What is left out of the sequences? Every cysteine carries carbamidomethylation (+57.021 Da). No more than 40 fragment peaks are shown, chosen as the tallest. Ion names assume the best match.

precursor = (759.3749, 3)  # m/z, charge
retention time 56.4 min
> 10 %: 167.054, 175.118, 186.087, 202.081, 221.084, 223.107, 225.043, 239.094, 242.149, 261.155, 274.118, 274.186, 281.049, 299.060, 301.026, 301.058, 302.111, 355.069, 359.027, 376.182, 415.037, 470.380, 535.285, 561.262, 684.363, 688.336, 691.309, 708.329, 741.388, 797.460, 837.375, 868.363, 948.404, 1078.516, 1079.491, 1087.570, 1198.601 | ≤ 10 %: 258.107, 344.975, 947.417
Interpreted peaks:
- y2, 261.155
- y3, 376.182
- b11++, 535.285
- y5, 561.262
- b7, 684.363
- y6-NH3, 691.309
- y6, 708.329
- y7, 837.375
- y8-H2O, 947.417
- y8-NH3, 948.404
- y9, 1078.516
- b12, 1198.601
Matches:
- KALEANGLSNAELQEFGQDNK | 0.90
Modified residues: none
Bonds covered: 8 of 20
Protein match: Protein-export membrane protein SecF (secF, A0A0K2GGR1)
Stretches of unproven order: K1-G7, L8-A11, L13-Q14, G17-Q18, N20-K21

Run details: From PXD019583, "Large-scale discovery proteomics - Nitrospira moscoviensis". Species of origin: Nitrospira moscoviensis. The peptides result from digestion with trypsin. Acquisition instrument: Q Exactive.